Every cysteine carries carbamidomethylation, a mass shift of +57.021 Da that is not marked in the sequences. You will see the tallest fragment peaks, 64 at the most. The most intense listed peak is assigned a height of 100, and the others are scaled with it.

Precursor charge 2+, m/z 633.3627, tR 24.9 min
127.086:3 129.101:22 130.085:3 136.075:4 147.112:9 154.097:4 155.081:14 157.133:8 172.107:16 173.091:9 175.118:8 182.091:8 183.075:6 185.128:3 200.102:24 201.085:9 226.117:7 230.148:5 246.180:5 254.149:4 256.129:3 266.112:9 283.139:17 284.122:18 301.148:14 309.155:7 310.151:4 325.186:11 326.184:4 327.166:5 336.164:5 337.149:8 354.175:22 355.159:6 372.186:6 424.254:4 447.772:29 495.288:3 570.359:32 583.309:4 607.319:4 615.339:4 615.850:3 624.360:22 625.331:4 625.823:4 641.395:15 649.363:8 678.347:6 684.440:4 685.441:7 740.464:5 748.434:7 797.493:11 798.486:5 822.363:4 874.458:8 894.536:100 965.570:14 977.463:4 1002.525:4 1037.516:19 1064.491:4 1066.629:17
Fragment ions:
147.112	y1
246.180	y2
570.359	y5
641.395	y6
740.464	y7
894.536	y9
447.772	y9++
965.570	y10
1066.629	y11
200.102	b2
301.148	b3
372.186	b4
625.331	b7
129.101	y1-H2O
130.085	y1-NH3
182.091	b2-H2O
183.075	b2-NH3
283.139	b3-H2O
284.122	b3-NH3
354.175	b4-H2O
355.159	b4-NH3
607.319	b7-H2O
1002.525	b11-H2O
172.107	a2
624.360	parent-H2O++
127.086	int(PG-CO)
155.081	int(PG)
173.091	int(AT)
226.117	int(PQ)
254.149	int(PGV)
325.186	int(PQV)
327.166	int(TAPG)
424.254	int(PQVV)
Ranking: {"QATAPGVAPQVVK": "99%"}
Mods: none; Chemical formula: C56H96N16O17; Monoisotopic mass: 1264.7139 Da; Precursor error: -2.4 ppm; Cleavages seen: 8 of 12; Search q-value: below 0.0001; From protein: Protein HIRA (hira-1, Q09589); Protein's organism: Caenorhabditis elegans; Precursor neutral mass: 1264.711 Da; Order not fixed by the main ion series: Q1-A2, P5-G6, P9-V11

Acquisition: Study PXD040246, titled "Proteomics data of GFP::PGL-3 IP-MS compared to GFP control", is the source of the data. In terms of species, the sample is from Caenorhabditis elegans. The sample: material: embryos; treatment: heat stress (26 °C); extract: GFP-Trap immunoprecipitation. Digestion: trypsin. MS2 spectra: HCD, acquired on Orbitrap Exploris 480.